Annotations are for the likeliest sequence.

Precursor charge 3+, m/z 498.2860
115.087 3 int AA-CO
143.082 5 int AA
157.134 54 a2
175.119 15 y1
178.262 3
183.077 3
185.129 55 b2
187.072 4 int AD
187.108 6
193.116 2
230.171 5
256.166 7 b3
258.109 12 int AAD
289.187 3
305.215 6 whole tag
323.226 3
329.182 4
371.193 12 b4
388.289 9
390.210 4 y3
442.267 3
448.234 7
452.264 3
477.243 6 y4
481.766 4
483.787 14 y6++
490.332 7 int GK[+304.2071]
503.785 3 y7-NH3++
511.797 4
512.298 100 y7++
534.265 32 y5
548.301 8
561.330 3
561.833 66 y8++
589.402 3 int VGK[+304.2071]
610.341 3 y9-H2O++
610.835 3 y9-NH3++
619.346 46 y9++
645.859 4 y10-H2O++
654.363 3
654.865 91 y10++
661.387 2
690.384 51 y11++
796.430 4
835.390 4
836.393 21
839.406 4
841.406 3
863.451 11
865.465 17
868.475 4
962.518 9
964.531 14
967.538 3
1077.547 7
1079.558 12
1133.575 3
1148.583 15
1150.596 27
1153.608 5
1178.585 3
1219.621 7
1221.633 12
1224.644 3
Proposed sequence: LAADVGK[+304.2071]GSSQR (confidence 0.99)
Calculated mass: 1491.8330 Da
Precursor error: +2.1 ppm
Explained intensity: 70%
Backbone bonds with an ion: 10 of 11
Species: Mus musculus
Neutral mass: 1491.836 Da
Stretches of unproven order: S10-Q11

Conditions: Derived from Mus musculus. Recorded for this sample: material: heart. Proteins were subjected to digestion with trypsin. Instrument used: Orbitrap Fusion Lumos. Fragmentation used: HCD.